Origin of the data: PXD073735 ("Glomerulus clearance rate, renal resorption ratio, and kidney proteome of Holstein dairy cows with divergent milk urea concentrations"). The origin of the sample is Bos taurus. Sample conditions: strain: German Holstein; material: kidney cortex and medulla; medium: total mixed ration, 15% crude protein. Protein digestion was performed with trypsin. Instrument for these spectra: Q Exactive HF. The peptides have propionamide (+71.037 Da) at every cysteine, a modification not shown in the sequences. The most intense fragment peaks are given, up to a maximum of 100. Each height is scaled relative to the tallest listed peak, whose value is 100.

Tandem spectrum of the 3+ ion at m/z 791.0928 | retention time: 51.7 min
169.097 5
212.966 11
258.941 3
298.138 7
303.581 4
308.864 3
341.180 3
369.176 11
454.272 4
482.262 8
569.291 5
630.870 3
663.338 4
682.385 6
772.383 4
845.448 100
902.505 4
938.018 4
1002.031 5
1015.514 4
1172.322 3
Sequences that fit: {"LSPAEALPPVSQGGADKAPELPAR": "60%", "something else": "40%"}
Precursor neutral mass: 2370.257 Da
Marked peaks: 169.097 internal PA | 298.138 internal PAE | 369.176 internal PAEA | 482.262 internal PAEAL | 569.291 b6 | 682.385 b7 | 845.448 b18^2+ | 1002.031 y20^2+